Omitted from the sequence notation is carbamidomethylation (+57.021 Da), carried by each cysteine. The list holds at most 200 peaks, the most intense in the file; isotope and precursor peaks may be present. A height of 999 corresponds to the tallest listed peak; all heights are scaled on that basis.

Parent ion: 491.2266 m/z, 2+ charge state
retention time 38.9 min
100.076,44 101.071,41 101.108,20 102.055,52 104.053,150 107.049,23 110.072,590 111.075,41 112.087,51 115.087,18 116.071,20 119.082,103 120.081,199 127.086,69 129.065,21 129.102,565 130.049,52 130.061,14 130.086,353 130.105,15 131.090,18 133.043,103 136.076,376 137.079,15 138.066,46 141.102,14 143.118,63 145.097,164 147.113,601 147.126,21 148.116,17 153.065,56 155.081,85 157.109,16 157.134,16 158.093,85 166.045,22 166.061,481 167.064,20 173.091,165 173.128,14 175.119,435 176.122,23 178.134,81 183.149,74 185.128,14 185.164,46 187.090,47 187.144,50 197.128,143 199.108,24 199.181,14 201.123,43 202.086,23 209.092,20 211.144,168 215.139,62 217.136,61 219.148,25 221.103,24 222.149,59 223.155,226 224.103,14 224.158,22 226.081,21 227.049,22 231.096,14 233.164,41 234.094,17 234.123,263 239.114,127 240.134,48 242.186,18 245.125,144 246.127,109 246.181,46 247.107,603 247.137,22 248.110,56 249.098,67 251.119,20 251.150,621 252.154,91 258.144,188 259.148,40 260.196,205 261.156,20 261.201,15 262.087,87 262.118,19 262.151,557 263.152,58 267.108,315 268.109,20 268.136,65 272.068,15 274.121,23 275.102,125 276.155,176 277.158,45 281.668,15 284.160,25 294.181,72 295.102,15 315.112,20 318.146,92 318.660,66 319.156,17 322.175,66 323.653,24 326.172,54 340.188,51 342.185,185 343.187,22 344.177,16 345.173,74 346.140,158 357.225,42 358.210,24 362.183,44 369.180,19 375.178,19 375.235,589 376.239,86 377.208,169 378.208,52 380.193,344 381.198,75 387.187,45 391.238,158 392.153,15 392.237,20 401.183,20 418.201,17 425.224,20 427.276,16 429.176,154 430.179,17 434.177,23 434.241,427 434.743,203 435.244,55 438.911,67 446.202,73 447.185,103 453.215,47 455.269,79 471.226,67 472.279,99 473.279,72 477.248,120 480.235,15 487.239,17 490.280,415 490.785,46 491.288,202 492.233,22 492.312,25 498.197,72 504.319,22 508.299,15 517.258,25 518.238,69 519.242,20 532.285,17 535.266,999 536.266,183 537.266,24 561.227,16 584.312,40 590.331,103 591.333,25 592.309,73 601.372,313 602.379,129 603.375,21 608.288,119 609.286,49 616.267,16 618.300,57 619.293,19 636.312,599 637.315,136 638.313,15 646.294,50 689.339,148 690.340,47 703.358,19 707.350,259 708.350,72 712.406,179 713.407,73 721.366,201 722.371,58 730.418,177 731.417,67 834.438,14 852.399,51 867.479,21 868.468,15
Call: (pyro)-QYATCLSR
Probability: 99%
Mods: cyclisation to pyroglutamate on the N-terminus; Elemental formula: C41H64N12O14S; Calculated monoisotopic mass: 980.4386 Da; Share of listed intensity explained: 33%; Backbone bonds with an ion: 6 of 7
Fragment matches: [(101.071, "immonium Q"), (112.087, "immonium R-NH3"), (133.043, "immonium C(cam)"), (136.076, "immonium Y"), (137.079, "immonium Y iso1"), (157.109, "y1-H2O"), (158.093, "y1-NH3"), (175.119, "y1"), (176.122, "y1 iso1"), (245.125, "y2-NH3"), (247.107, "a2"), (248.110, "a2 iso1"), (262.151, "y2"), (263.152, "y2 iso1"), (268.136, "y4++"), (275.102, "b2"), (318.146, "a3"), (318.660, "y5++"), (345.173, "y6-H2O++"), (346.140, "b3"), (357.225, "y3-H2O"), (358.210, "y3-NH3"), (375.235, "y3"), (376.239, "y3 iso1"), (429.176, "b4-H2O"), (430.179, "b4-H2O iso1"), (447.185, "b4"), (517.258, "y4-H2O"), (518.238, "y4-NH3"), (519.242, "y4-NH3 iso1"), (535.266, "y4"), (536.266, "y4 iso1"), (537.266, "y4 iso2"), (618.300, "y5-H2O"), (636.312, "y5"), (637.315, "y5 iso1"), (638.313, "y5 iso2"), (689.339, "y6-H2O"), (690.340, "y6-H2O iso1"), (707.350, "y6"), (708.350, "y6 iso1"), (852.399, "y7-H2O")]
Apparently also in the isolation window: IHEPIMLK, charge 2, m/z 490.78; its peaks: y1 147.113, b2 251.150, y2 260.196, b3 380.193, y3 391.238, b4 477.248, y4 504.319, b5 590.331, y5 601.372, b6 721.366, y6 730.418, y7 867.479

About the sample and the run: Organism(s): Homo sapiens. Sample details: material: liver tissue; method: LC-MS/MS, Q Exactive HF. Digested with trypsin. Fragmentation = HCD.